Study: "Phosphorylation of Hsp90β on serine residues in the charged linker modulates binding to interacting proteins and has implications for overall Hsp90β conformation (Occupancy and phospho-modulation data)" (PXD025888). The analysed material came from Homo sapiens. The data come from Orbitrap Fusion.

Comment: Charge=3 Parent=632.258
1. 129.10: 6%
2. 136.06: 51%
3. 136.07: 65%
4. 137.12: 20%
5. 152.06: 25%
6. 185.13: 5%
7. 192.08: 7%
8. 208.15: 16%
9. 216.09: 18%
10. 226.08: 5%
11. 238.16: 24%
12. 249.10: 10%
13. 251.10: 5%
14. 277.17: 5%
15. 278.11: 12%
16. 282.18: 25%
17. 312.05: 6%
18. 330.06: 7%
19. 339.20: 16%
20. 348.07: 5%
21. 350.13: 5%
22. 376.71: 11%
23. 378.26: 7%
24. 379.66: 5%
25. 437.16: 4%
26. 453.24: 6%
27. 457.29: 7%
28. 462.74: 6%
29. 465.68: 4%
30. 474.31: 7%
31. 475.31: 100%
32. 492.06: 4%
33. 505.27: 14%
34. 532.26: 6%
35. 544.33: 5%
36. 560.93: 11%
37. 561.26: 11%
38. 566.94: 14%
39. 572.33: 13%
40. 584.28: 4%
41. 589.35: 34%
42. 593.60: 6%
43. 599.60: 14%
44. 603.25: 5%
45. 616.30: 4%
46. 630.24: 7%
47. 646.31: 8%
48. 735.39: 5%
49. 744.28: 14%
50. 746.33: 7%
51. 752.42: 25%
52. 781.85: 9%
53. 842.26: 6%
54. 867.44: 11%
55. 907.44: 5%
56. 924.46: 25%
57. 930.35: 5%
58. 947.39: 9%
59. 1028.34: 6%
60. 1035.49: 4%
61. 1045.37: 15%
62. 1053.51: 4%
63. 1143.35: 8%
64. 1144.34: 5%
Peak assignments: {"136.07": "immonium Y", "137.12": "y1-H2O", "208.15": "b2", "238.16": "y4++", "251.10": "b5-H3PO4++", "277.17": "b3-H3PO4", "278.11": "int(YN)", "376.71": "y6++", "378.26": "y3", "437.16": "b8-H3PO4++", "457.29": "y4-H2O", "462.74": "y8++", "475.31": "y4", "572.33": "y5-NH3", "584.28": "y10++", "589.35": "y5", "599.60": "parent-H3PO4+++", "630.24": "b6-H3PO4", "735.39": "y6-NH3", "744.28": "b7-H3PO4", "752.42": "y6", "842.26": "b7", "867.44": "y7", "907.44": "y8-NH3", "924.46": "y8", "930.35": "b9-H3PO4", "1035.49": "y9-H2O", "1045.37": "b10-H3PO4", "1053.51": "y9", "1143.35": "b10", "1144.34": "b10 13C"}
Rank 1: K[+8.0142]AS[+79.9663]GS[+79.9663]ENEGDYNPGR[+10.0083]K[+8.0142]
Posterior probability: 99%
Monoisotopic mass: 1893.7506 Da; Protein: DNA topoisomerase 2-beta (TOP2B, Q02880); Protein positions: 1548-1563; Organism: Homo sapiens; Precursor neutral mass: 1893.752 Da